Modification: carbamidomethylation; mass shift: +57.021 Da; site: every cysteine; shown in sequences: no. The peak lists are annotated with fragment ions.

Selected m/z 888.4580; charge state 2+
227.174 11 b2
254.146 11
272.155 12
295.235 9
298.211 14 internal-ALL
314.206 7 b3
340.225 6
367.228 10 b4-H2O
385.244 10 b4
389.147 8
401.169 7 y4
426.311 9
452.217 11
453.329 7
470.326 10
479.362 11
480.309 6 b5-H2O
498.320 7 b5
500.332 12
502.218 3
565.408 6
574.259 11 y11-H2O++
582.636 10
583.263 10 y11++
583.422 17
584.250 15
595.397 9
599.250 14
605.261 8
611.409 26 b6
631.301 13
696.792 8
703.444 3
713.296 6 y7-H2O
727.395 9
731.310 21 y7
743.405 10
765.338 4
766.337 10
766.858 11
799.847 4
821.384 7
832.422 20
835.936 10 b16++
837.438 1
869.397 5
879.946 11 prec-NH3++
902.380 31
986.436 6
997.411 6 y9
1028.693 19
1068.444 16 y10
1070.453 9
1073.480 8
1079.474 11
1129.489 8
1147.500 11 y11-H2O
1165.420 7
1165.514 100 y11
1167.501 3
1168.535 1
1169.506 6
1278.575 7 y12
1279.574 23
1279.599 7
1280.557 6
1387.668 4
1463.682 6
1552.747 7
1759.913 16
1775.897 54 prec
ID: LLSALLPAEHCGIHTGS (0.99)
Calculated mass: 1774.9036 Da | Precursor error: -1.2 ppm | Protein: Serine (or cysteine) peptidase inhibitor, clade A (alpha-1 antiproteinase, antitrypsin), member 16 (Serpina16, D3Z660) | Measured neutral mass: 1774.901 Da | Specificity: one end was not made by the enzyme | Stretches of unproven order: E9-H10, C11-I13, H14-G16

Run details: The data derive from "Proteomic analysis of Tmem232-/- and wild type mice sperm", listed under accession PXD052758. The sample originates from Mus musculus. The sample: material: sperm from caudal epididymis; time: 8 weeks old; multiplexed genotypes: Tmem232 knockout and wild type. Digestion enzyme: trypsin. Run on timsTOF Pro. Processing: isotope clusters collapsed and converted to charge 1; other peaks left as measured.